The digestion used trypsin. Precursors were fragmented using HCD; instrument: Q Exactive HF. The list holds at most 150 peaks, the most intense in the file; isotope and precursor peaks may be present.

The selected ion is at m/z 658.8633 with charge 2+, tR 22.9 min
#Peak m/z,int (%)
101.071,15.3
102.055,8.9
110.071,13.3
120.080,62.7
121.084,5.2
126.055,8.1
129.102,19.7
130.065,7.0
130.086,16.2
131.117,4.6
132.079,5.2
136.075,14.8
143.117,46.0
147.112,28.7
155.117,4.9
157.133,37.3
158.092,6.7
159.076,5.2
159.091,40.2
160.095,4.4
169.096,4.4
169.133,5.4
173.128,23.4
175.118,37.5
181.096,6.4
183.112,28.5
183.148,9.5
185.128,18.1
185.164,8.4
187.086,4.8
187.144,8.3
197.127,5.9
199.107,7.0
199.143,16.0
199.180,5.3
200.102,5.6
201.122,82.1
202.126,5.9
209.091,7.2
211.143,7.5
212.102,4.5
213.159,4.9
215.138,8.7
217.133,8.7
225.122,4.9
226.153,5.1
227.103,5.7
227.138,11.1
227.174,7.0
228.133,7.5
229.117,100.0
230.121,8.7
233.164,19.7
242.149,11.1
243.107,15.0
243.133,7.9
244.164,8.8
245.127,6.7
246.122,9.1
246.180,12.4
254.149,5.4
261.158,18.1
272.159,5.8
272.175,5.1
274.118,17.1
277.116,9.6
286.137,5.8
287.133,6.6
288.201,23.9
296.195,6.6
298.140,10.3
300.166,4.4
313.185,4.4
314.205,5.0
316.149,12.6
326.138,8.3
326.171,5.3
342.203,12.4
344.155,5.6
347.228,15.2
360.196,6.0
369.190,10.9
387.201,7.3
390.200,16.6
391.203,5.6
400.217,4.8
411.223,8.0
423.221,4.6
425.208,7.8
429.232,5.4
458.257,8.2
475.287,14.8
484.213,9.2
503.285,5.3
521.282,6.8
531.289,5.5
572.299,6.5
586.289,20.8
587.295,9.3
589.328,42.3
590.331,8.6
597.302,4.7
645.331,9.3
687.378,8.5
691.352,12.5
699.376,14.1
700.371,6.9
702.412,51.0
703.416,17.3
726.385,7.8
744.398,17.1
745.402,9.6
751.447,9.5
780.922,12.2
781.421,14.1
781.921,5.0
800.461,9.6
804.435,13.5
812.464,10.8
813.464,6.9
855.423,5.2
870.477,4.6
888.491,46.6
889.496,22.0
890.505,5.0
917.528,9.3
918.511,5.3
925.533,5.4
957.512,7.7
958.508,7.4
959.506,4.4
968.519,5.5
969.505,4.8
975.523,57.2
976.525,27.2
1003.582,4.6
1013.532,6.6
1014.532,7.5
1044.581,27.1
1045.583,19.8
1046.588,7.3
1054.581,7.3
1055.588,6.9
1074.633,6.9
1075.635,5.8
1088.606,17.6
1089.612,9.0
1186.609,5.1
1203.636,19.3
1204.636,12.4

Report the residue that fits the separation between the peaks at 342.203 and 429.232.
Peak-to-peak difference 87.029; matches serine (S), residue mass 87.032.

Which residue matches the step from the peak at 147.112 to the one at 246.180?
Taking the difference yields 99.068, in agreement with valine (V), residue mass 99.068.

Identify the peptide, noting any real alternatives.
IDLSWLNQTVK, probability 0.99

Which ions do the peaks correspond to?
- 101.071: Imm-Q
- 129.102: y1-H2O
- 130.086: y1-NH3
- 147.112: y1
- 159.091: Imm-W
- 160.095: Imm-W 13C
- 201.122: a2
- 202.126: a2 13C
- 229.117: b2
- 230.121: b2 13C
- 246.180: y2
- 298.140: int DLS-H2O
- 314.205: a3
- 316.149: int DLS
- 342.203: b3
- 344.155: int NQT
- 347.228: y3
- 369.190: int LSW-H2O
- 387.201: int LSW
- 411.223: b4-H2O
- 429.232: b4
- 458.257: y4-NH3
- 475.287: y4
- 572.299: y5-NH3
- 589.328: y5
- 590.331: y5 13C
- 597.302: b5-H2O
- 702.412: y6
- 703.416: y6 13C
- 870.477: y7-H2O
- 888.491: y7
- 889.496: y7 13C
- 890.505: y7 13C2
- 957.512: y8-H2O
- 958.508: y8-H2O 13C
- 959.506: y8-H2O 13C2
- 975.523: y8
- 976.525: y8 13C
- 1088.606: y9
- 1089.612: y9 13C
- 1186.609: y10-NH3
- 1203.636: y10
- 1204.636: y10 13C